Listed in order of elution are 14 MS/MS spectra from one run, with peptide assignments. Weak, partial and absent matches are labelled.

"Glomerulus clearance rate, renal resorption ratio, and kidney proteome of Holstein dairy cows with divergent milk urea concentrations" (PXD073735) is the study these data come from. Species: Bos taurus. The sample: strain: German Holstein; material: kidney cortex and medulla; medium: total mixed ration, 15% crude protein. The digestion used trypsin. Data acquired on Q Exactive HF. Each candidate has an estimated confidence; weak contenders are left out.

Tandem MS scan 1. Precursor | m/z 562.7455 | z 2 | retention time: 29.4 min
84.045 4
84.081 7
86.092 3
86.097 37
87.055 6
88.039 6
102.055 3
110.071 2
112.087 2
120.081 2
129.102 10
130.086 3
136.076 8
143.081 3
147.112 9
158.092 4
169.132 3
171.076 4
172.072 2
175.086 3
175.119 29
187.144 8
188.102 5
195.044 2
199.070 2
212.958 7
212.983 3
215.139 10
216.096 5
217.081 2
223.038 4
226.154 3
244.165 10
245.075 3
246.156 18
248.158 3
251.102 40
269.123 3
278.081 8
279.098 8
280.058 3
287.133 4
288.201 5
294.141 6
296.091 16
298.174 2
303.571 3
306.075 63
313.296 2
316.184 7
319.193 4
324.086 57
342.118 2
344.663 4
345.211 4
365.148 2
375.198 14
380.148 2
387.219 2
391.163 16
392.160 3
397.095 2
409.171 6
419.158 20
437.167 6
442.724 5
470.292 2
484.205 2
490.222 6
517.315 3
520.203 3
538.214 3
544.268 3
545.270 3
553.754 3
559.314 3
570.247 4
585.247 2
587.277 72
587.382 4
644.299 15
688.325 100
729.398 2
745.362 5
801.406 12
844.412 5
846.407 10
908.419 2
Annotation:
y_1 +R 175.12
y_2 +A 246.16
y_3 +E 375.20
y_4 +D 490.22
y_5 +P 587.28
y_5++ 294.14
y_6 +T 688.33
y_6++ 344.66
y_7 +I 801.41
b_2 +C[Trioxidation]A 223.04
b_3 +T 324.09
b_4 +I 437.17
b_5 +T 538.21
y_1-NH3 158.09
y_5-NH3 570.25
y_8-H2O++ 442.72
b_3-H2O 306.08
b_4-H2O 419.16
b_5-H2O 520.20
a_2 195.04
a_3 296.09
a_4 409.17
internal TI-CO 187.14
internal TI 215.14
internal DE-CO 217.08
internal DE 245.08
internal TIT-H2O 298.17
internal TIT 316.18
internal ATIT 387.22
imm E-H2O 84.05
imm L/I 86.10
imm D 88.04
imm E 102.06
imm R-NH3 112.09
Putative peptide: C[Trioxidation]ATITPDEAR
Estimated probability: 80%

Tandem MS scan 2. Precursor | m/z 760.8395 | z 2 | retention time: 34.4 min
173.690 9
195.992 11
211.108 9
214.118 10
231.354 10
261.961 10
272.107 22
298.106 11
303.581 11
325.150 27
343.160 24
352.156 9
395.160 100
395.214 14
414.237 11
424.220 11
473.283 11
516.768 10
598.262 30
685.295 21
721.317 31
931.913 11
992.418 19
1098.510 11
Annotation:
y_2 +C[Trioxidation]K 298.11
y_3 +P 395.16
y_6 +PTQ 721.32
y_8 +PC[Propionamide] 992.42
b_3 +EVN 343.16
y_6-H2O++ 352.16
b_2-H2O 211.11
b_3-H2O 325.15
b_4-H2O 424.22
internal VN 214.12
internal PC[Propionamide] 272.11
internal PC[Propionamide]PTQ 598.26
Putative peptide: EVNVSPC[Propionamide]PTQPC[Trioxidation]K
Estimated probability: 40%

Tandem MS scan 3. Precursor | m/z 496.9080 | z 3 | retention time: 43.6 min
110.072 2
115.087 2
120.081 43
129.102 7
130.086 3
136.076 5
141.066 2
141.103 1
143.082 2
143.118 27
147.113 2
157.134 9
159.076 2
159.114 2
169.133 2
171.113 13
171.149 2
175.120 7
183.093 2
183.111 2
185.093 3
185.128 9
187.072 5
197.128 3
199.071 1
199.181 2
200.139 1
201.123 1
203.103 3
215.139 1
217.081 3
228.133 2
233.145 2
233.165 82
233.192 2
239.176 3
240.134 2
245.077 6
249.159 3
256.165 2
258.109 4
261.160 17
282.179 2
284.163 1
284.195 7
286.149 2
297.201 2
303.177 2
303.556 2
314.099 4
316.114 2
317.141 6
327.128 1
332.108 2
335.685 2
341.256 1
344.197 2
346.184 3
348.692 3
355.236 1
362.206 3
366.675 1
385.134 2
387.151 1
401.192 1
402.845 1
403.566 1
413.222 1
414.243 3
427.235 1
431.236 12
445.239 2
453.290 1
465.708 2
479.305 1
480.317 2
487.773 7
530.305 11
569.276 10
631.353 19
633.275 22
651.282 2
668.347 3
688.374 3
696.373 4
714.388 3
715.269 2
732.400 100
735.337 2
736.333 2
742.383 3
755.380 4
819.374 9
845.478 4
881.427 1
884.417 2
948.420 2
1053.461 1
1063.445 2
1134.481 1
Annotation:
y_1 +R 175.12
y_3 +GN 346.18
y_6 +GT[Dehydrated]M[Oxidation] 633.28
y_6++ 317.14
y_7++ +V 366.68
y_8 +S 819.37
y_9 +E 948.42
y_10 +D 1063.45
y_11 +A 1134.48
b_2 +GI 171.11
b_3 +L 284.20
b_4 +A 355.24
y_6-CH4SO 569.28
y_7-CH4SO 668.35
y_8-CH4SO 755.38
y_8-H2O++ 401.19
y_9-CH4SO 884.42
y_9-H2O++ 465.71
y_13-NH3++ 651.28
a_2 143.12
Putative peptide: GILAADESVGT[Dehydrated]M[Oxidation]GNR
Estimated probability: 85%
Monoisotopic mass: 1487.7038 Da; Matched intensity: 21%

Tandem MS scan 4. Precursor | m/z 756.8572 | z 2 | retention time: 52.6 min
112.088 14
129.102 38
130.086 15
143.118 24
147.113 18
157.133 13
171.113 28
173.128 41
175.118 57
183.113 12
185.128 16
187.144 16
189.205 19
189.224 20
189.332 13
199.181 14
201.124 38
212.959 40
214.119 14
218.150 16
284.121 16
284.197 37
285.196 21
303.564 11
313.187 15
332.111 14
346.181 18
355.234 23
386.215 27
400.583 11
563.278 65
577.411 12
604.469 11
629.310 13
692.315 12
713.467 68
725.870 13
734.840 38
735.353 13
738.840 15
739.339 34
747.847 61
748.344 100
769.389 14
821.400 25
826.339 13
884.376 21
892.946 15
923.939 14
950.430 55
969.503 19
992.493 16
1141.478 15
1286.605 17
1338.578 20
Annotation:
y_1 +R 175.12
y_3 +GN 346.18
y_8 821.40
y_9 +E 950.43
b_2 +GI 171.11
b_3 +L 284.20
b_4 +A 355.23
b_6 +AD[Cation:Na] 563.28
b_7 +E 692.32
b_14 1338.58
a_2 143.12
precursor-H2O++ 747.85
precursor-NH3++ 748.34
imm R-NH3 112.09
Putative peptide: GILAADESVGTMGNR and a sodium ion in place of a proton (+21.982 Da), position not fixed by the fragments
Estimated probability: 90%

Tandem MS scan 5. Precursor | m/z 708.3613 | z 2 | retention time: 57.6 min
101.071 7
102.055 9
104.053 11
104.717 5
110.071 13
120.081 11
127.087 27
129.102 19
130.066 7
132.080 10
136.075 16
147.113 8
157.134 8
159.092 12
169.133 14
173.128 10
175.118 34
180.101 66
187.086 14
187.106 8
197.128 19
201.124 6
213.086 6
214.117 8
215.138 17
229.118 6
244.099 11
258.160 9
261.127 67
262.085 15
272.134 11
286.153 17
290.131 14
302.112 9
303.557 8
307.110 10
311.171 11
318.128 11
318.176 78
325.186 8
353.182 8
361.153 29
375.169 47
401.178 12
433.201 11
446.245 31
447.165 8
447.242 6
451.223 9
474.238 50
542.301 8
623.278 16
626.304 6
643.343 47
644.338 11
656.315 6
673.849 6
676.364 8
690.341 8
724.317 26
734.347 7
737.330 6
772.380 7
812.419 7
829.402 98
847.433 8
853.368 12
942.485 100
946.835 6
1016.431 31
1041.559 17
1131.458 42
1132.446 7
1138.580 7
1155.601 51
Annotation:
y_1 +R 175.12
y_2 +E[Methyl] 318.18
y_3 +D 433.20
y_5 +PI 643.34
y_6 +E 772.38
y_7 +G 829.40
y_8 +I 942.49
y_9 +V 1041.56
y_10 +N 1155.60
b_2 +IM[Oxidation] 261.13
b_3 +N 375.17
b_4 +V 474.24
b_6 +IG 644.34
y_5-NH3 626.30
y_10-NH3 1138.58
b_2-CH4SO 197.13
b_3-CH4SO 311.17
a_4 446.25
precursor-CH4SO++ 676.36
internal ID-CO 201.12
internal NV 214.12
internal ID 229.12
internal M[Oxidation]N 262.09
internal M[Oxidation]NV 361.15
imm E 102.06
imm M 104.05
Putative peptide: IM[Oxidation]NVIGEPIDE[Methyl]R
Estimated probability: 90%
Monoisotopic mass: 1414.7126 Da; Matched intensity: 55%

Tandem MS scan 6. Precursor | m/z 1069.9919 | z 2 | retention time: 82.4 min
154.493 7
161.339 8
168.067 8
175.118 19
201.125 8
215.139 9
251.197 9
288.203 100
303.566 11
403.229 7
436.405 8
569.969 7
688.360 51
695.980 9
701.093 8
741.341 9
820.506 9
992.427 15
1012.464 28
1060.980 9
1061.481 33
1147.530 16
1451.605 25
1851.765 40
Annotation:
y_1 +R 175.12
y_2 +L 288.20
y_3 +D 403.23
y_6 +GVE 688.36
y_10 1147.53
b_9 992.43
b_13 1451.61
b_17 1851.77
precursor-H2O++ 1060.98
Putative peptide: DQQEAALVDMVNDGVEDLR with a sodium ion in place of a proton (+21.982 Da); the site is not settled
Estimated probability: 40%

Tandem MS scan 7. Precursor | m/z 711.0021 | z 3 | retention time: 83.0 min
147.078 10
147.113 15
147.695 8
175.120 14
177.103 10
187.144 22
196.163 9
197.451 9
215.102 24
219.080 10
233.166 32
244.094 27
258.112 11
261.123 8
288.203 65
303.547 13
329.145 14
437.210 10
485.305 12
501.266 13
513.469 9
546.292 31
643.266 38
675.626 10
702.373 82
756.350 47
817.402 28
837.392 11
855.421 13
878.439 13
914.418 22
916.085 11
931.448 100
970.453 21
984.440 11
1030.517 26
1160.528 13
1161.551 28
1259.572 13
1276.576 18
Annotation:
y_1 +R 175.12
y_2 +L 288.20
y_4 +E[Methyl]D 546.29
y_6 +GV 702.37
y_7 +D 817.40
y_8 +N 931.45
y_9 +V 1030.52
y_10 +M 1161.55
y_11 +D 1276.58
b_2 +DQ 244.09
b_6 643.27
b_7 +L 756.35
b_8 +V 855.42
b_9 +D 970.45
y_8-NH3 914.42
y_11-NH3 1259.57
internal VD 215.10
internal QEA 329.15
Putative peptide: DQQEAALVDMVNDGVE[Methyl]DLR
Estimated probability: 80%
Other contenders: DQQEAALVDMVNDGVED[Methyl]LR, 10%
Localization is not certain.

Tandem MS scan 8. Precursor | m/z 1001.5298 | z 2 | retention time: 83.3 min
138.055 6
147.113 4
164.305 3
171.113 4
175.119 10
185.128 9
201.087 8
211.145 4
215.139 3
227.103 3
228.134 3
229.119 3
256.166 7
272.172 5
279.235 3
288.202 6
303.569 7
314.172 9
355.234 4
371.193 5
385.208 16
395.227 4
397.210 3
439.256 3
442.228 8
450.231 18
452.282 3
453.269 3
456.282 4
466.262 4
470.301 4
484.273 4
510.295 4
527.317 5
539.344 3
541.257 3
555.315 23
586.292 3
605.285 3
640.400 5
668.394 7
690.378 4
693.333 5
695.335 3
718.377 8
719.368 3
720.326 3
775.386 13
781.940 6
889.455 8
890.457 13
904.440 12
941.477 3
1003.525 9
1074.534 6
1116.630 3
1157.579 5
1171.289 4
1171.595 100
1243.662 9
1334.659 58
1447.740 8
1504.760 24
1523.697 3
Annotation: none made
Putative peptide: not identified

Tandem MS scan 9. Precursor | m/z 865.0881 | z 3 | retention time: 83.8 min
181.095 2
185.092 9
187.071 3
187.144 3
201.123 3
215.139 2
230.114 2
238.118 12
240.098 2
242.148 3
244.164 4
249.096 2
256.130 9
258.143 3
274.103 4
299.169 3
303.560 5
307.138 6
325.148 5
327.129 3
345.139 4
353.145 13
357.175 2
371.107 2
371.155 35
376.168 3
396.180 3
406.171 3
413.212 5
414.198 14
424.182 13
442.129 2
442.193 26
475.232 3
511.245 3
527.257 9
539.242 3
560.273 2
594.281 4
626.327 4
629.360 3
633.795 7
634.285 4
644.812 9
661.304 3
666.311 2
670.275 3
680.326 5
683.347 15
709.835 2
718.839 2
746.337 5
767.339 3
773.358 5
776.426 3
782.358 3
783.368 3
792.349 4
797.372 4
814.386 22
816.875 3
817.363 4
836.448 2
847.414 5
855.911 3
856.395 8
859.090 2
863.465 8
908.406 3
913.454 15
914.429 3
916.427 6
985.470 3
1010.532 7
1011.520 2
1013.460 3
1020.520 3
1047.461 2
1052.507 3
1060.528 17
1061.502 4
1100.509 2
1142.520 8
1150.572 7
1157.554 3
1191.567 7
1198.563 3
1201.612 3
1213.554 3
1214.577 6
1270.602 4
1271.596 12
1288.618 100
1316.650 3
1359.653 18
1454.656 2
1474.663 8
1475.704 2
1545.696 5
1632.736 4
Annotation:
y_2 +PK 244.16
y_6 629.36
y_7 +F 776.43
y_8 +S 863.47
y_9 +F 1010.53
y_10 +M[Oxidation] 1157.55
y_11 +G 1214.58
b_3 +TPG 256.13
b_4 +T 357.18
b_8 908.41
b_11++ +TEQ 633.80
b_13++ +IG 718.84
b_14++ +M[Oxidation] 792.35
b_2-H2O 181.10
b_3-H2O 238.12
b_13-H2O++ 709.84
b_14-H2O++ 783.37
precursor-H2O+++ 859.09
Putative peptide: TPGTWN[Deamidated]HITEQIGM[Oxidation]FSFTGLNPK
Estimated probability: 75%
Other contenders: TPGTWNHITEQ[Deamidated]IGM[Oxidation]FSFTGLNPK, 10%
Localization is not certain.

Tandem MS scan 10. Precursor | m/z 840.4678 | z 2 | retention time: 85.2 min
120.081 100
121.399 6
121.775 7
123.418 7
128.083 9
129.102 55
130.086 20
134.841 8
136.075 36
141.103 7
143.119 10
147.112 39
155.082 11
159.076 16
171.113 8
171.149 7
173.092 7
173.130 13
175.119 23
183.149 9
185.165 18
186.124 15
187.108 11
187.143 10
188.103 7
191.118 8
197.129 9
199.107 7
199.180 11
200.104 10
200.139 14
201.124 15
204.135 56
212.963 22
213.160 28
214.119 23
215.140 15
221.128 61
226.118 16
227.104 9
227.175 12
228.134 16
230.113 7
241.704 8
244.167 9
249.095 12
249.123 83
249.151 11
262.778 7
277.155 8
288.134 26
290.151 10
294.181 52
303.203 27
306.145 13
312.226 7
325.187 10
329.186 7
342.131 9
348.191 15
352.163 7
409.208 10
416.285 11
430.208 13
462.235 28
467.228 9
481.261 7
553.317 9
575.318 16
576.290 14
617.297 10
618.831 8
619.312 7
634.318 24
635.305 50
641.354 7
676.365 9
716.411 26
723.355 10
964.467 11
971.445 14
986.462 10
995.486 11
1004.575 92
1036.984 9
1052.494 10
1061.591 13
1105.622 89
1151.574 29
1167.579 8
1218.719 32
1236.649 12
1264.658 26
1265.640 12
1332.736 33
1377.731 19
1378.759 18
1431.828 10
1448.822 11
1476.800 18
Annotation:
y_1 +K 147.11
y_2 +G 204.14
y_3 +V 303.20
y_4 +L 416.29
y_10 1004.58
y_11 +T 1105.62
y_11++ 553.32
y_12 +I 1218.72
y_13 +N 1332.74
y_14 +V 1431.83
y_14++ 716.41
b_2 +TF 249.12
b_3 +V 348.19
b_4 +N 462.24
b_5 +I 575.32
b_6 +T 676.37
b_9 +PAE[Cation:Na] 995.49
b_11 +VG 1151.57
b_12 +I 1264.66
b_13 +L 1377.73
b_14 +V 1476.80
y_1-H2O 129.10
y_1-NH3 130.09
y_2-H2O 186.12
y_2-NH3 187.11
a_2 221.13
internal GI-CO 143.12
internal GI 171.11
internal LV-CO 185.17
internal IT-CO 187.14
internal IT-H2O 197.13
internal TP 199.11
internal IL-CO 199.18
internal NI-CO 200.14
internal LV 213.16
internal VN 214.12
internal IT 215.14
internal IL 227.18
internal NI 228.13
imm F 120.08
Putative peptide: TFVNITPAEVGILVGK + a sodium ion in place of a proton (+21.982 Da) (site open)
Estimated probability: 90%

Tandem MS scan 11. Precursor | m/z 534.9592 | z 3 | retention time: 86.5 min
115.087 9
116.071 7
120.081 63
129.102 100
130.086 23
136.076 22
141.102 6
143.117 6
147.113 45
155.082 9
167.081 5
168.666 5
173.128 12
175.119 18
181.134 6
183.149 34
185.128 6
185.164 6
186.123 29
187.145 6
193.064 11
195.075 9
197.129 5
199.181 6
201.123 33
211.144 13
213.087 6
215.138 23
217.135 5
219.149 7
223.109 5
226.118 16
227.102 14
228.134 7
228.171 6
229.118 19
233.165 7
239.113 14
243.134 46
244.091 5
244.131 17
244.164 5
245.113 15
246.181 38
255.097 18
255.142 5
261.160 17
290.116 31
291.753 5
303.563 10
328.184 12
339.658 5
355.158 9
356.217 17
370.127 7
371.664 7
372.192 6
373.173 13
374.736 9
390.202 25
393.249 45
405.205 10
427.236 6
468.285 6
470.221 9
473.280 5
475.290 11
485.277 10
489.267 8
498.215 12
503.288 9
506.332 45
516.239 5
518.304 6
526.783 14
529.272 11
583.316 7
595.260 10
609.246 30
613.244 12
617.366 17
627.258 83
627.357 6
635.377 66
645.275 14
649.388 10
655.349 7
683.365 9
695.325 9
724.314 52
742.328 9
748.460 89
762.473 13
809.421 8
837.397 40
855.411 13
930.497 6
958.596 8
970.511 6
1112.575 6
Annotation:
y_1 +K 147.11
y_2 +V 246.18
y_3 +F 393.25
y_3++ 197.13
y_4 +L 506.33
y_5 +E 635.38
y_6 +I 748.46
y_6++ 374.74
y_8 +PI 958.60
b_5 645.28
b_6 +P 742.33
b_6++ 371.66
b_7 +I 855.41
y_1-H2O 129.10
y_1-NH3 130.09
y_2-H2O 228.17
y_5-H2O 617.37
b_2-H2O 255.10
b_3-H2O 370.13
b_4-H2O 498.22
b_5-H2O 627.26
b_6-H2O 724.31
b_7-H2O 837.40
a_1 116.07
a_2 245.11
internal PI-CO 183.15
internal PI 211.14
internal IE-CO 215.14
internal EP 227.10
internal LF-CO 233.17
internal IE 243.13
internal DK 244.13
internal LF 261.16
internal IIE 356.22
internal ELF-H2O 372.19
internal EDK 373.17
internal ELF 390.20
internal KEPI 468.29
internal IELF 503.29
imm F 120.08
Putative peptide: E[Methyl]EDKEPIIELFVK
Estimated probability: 45%
Other contenders: EE[Methyl]DKEPIIELFVK, 45%
Localization is not certain.

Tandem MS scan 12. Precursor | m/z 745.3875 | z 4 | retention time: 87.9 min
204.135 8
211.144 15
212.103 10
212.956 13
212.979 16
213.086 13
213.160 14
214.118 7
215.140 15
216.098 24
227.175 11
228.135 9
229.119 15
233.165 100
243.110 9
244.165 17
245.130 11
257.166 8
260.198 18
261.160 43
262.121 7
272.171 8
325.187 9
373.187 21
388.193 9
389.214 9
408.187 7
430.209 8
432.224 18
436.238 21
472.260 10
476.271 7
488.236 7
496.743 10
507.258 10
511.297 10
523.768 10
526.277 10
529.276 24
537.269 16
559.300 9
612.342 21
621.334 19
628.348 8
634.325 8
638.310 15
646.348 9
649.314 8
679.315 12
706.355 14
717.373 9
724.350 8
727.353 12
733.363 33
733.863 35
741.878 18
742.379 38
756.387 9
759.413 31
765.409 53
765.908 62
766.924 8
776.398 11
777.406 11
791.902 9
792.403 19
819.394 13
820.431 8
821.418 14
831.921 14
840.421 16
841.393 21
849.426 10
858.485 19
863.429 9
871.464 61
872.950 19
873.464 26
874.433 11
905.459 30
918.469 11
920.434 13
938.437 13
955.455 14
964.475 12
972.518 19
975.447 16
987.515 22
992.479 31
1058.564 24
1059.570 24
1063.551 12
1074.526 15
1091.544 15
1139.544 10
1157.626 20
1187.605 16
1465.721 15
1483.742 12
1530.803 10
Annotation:
y_2 +NK 261.16
y_4 +AG 389.21
y_5 +H 526.28
y_8 +GGS 727.35
y_9 +N 841.39
y_13++ 649.31
y_15 +PA 1465.72
y_15++ 733.36
y_21++ 1058.56
b_6 621.33
b_8 +GN 792.40
b_9 +A 863.43
b_9++ 432.22
b_10 +E 992.48
b_10++ 496.74
b_11 +V 1091.54
y_15-H2O++ 724.35
b_8-NH3++ 388.19
b_10-NH3 975.45
b_10-NH3++ 488.24
b_11-NH3 1074.53
b_11-H2O++ 537.27
b_12-NH3 1187.61
a_11 1063.55
internal AGN 243.11
y_15++ M+1 733.86
Putative peptide: HIADLAGNAEVILPVPAFN[Ammonia-loss]VINGGSHAGNK
Estimated probability: 35%

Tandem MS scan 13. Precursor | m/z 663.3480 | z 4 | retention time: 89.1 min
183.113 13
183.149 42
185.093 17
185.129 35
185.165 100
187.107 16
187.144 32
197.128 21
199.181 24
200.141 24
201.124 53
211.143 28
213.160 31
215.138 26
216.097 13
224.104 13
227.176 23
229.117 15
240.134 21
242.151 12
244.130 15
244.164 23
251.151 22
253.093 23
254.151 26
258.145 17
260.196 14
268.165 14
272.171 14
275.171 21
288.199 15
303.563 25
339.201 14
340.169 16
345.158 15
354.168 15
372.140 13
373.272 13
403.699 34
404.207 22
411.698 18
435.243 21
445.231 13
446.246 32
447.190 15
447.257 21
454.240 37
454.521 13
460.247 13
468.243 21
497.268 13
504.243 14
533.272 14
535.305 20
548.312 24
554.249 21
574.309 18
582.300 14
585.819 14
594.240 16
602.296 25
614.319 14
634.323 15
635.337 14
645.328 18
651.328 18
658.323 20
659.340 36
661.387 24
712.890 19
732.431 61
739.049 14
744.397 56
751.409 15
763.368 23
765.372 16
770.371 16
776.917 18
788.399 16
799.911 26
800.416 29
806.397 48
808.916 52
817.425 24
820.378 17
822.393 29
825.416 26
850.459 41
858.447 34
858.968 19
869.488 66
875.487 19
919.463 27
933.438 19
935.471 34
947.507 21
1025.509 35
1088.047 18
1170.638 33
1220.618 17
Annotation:
y_2 +QK 275.17
y_4 +AT 447.26
y_5 +T 548.31
y_6 +I 661.39
y_7 +A 732.43
y_8 +H 869.49
y_8++ 435.24
y_10++ +TV 535.31
y_11 +T 1170.64
y_11++ 585.82
y_12++ +M[Oxidation] 659.34
y_14++ +GL 744.40
y_15++ +E 808.92
y_16++ +V 858.45
b_2 +VI 213.16
b_6 765.37
b_7 +G 822.39
b_7++ 411.70
b_8 +I 935.47
b_8++ 468.24
b_10++ +VE 582.30
b_11 +G 1220.62
b_12+++ +L 445.23
y_2-NH3 258.15
y_15-CH4SO++ 776.92
y_15-H2O++ 799.91
y_15-NH3++ 800.42
a_2 185.17
internal EGLM[Oxidation] 447.19
Putative peptide: VIH[Oxidation]DHFGIVEGLM[Oxidation]TTVHAITATQK
Estimated probability: 35%
Other contenders: VIHDH[Oxidation]FGIVEGLM[Oxidation]TTVHAITATQK, 35%
Localization is not certain.

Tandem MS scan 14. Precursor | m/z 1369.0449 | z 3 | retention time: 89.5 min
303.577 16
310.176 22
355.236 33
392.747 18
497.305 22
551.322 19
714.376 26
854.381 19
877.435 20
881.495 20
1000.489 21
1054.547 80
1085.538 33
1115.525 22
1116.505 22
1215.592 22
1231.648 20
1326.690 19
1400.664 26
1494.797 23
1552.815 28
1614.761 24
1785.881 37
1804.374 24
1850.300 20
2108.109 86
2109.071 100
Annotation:
y_2 +YK 310.18
y_4 +LQ 551.32
y_5 +Y 714.38
y_6 +Y 877.44
y_8 +HA 1085.54
y_10 +WE 1400.66
y_12 +DV 1614.76
y_17 2108.11
y_17++ 1054.55
y_26++ 1494.80
b_3 +LQI 355.24
b_5 +AA 497.31
b_9 1000.49
b_10 +D 1115.53
Putative peptide: LQIAAC[Propionamide]SNQDPLQGTTGLIPLLGIDVWEHAYYLQYK via the M+2 peak
Estimated probability: 85%
Monoisotopic mass: 4102.0874 Da; Matched intensity: 56%